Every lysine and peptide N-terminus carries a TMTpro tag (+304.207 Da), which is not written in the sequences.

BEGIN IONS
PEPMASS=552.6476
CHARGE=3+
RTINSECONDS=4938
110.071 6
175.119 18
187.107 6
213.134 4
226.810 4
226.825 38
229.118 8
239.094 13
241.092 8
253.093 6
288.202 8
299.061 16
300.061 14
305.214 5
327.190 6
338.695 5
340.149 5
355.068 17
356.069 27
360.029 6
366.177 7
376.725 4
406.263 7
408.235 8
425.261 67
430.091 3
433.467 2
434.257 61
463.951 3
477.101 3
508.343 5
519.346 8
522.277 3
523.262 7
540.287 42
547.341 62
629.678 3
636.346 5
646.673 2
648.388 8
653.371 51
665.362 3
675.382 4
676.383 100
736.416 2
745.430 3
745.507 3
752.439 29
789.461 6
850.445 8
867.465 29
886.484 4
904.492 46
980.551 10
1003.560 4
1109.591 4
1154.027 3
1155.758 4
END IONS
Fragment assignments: [(175.119, "y1"), (288.202, "y2"), (425.261, "y3"), (213.134, "y3²⁺"), (540.287, "y4"), (653.371, "y5"), (327.190, "y5²⁺"), (752.439, "y6"), (376.725, "y6²⁺"), (867.465, "y7"), (980.551, "y8"), (1109.591, "y9"), (434.257, "b1"), (547.341, "b2"), (676.383, "b3"), (789.461, "b4"), (904.492, "b5"), (1003.560, "b6"), (408.235, "y3-NH3"), (522.277, "y4-H2O"), (523.262, "y4-NH3"), (636.346, "y5-NH3"), (850.445, "y7-NH3"), (886.484, "b5-H2O"), (406.263, "a1"), (519.346, "a2"), (648.388, "a3"), (229.118, "int. LD"), (253.093, "int. DH"), (366.177, "int. LDH"), (110.071, "imm(H)"), (305.214, "cleaved tag")]
Proposed sequence: EIELDVLDHLR
Confidence: high, 99%
PTMs: only the fixed ones
Formula: C67[13C]7H123N17[15N]2O23
Bond coverage: 10 of 10
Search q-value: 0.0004
Observed mass: 1654.921 Da
Residues the ladder does not order: none

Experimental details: The protease used was trypsin. The mass spectrometer was Orbitrap Fusion Lumos.